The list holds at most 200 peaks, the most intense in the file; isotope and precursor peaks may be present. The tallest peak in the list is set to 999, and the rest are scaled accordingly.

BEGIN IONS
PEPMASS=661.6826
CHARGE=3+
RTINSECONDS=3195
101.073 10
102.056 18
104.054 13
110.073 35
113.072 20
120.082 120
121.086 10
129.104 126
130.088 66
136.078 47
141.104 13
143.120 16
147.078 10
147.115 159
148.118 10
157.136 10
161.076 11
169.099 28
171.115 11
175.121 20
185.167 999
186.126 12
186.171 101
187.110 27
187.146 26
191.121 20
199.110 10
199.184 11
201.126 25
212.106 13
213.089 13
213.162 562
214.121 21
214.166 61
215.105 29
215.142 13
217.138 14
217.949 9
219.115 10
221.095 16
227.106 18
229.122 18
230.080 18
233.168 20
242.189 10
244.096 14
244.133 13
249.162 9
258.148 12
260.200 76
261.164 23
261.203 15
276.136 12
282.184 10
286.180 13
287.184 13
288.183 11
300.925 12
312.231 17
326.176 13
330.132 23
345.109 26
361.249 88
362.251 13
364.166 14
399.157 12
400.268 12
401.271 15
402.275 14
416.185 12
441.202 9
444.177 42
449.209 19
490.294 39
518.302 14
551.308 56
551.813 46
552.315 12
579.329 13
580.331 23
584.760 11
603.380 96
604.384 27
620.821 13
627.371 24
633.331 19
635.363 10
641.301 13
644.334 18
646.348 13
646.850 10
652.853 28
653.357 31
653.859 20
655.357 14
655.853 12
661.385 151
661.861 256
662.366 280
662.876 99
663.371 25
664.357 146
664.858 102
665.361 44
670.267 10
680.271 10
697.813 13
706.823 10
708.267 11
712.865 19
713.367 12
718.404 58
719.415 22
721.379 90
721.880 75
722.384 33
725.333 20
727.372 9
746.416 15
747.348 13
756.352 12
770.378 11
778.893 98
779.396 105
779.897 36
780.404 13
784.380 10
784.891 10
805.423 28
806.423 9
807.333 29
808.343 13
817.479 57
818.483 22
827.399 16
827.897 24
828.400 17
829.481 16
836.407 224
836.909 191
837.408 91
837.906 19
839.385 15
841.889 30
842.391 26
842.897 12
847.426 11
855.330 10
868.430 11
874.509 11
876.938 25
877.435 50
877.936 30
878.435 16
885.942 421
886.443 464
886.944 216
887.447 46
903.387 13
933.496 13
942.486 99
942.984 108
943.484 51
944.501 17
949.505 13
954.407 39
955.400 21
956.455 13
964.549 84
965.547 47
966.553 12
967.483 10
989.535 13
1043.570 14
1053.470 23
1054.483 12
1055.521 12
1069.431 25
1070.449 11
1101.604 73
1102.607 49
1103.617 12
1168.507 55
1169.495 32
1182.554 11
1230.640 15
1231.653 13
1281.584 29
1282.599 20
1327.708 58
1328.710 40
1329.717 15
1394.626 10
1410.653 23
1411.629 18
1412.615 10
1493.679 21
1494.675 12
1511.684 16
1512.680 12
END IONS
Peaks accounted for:
- imm. E, 102.056
- imm. H, 110.073
- imm. F, 120.082
- imm. F iso1, 121.086
- y1-H2O, 129.104
- y1-NH3, 130.088
- y1, 147.115
- y1 iso1, 148.118
- a2, 185.167
- a2 iso1, 186.171
- internal VD-CO, 187.110
- internal TI-CO, 187.146
- internal PE-CO, 199.110
- internal DI-CO, 201.126
- internal NP, 212.106
- b2, 213.162
- b2 iso1, 214.166
- internal VD, 215.105
- internal TI, 215.142
- internal PE, 227.106
- internal DI, 229.122
- internal DN, 230.080
- y2-H2O, 242.189
- y2, 260.200
- y2 iso1, 261.203
- b3, 312.231
- internal VDD, 330.132
- internal DDN, 345.109
- y3, 361.249
- y3 iso1, 362.251
- internal PEH, 364.166
- internal VDDN, 444.177
- y4, 490.294
- y9 2+, 551.308
- y9 2+ iso1, 551.813
- y9 2+ iso2, 552.315
- y5, 603.380
- y5 iso1, 604.384
- y11-H2O 2+, 655.357
- y11-H2O 2+ iso1, 655.853
- y11 2+, 664.357
- y11 2+ iso1, 664.858
- y11 2+ iso2, 665.361
- y12-NH3 2+, 712.865
- y12-NH3 2+ iso1, 713.367
- y6, 718.404
- y12 2+, 721.379
- y12 2+ iso1, 721.880
- y12 2+ iso2, 722.384
- internal PEHFVD, 725.333
- y13-NH3 2+, 770.378
- y13 2+, 778.893
- y13 2+ iso1, 779.396
- y13 2+ iso2, 779.897
- y13 2+ iso3, 780.404
- y7, 817.479
- y7 iso1, 818.483
- y14-H2O 2+, 827.399
- y14-NH3 2+, 827.897
- y14-NH3 2+ iso1, 828.400
- y14 2+, 836.407
- y14 2+ iso1, 836.909
- y14 2+ iso2, 837.408
- y14 2+ iso3, 837.906
- y15-H2O 2+, 876.938
- y15-NH3 2+, 877.435
- y15-NH3 2+ iso1, 877.936
- y15-NH3 2+ iso2, 878.435
- y15 2+, 885.942
- y15 2+ iso1, 886.443
- y15 2+ iso2, 886.944
- y15 2+ iso3, 887.447
- y16 2+, 942.486
- y16 2+ iso1, 942.984
- y16 2+ iso2, 943.484
- y8, 964.549
- y8 iso1, 965.547
- y8 iso2, 966.553
- y9, 1101.604
- y9 iso1, 1102.607
- y9 iso2, 1103.617
- y11, 1327.708
- y11 iso1, 1328.710
- y11 iso2, 1329.717
Interpretation: VLVDDNPEHFVDIETIK
Match probability: 99%
Alternative assignments: none in contention
Modified residues: none
Precursor mass error: +13.2 ppm
Share of listed intensity explained: 72%
Backbone bonds with an ion: 15 of 16
Protein match: Glycoside hydrolase family 65 protein (KII88_08555, A0AB35G164)
Residues: 120-136
Taxon: Leuconostoc gelidum
Residues the ladder does not order: P7-E8

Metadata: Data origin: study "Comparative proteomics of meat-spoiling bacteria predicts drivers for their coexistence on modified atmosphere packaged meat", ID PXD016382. Sample conditions: material: bacterial cells; medium: meat simulation medium; time: exponential growth phase. Proteins were subjected to digestion with trypsin. Instrument: Q Exactive HF-X; fragmentation: HCD.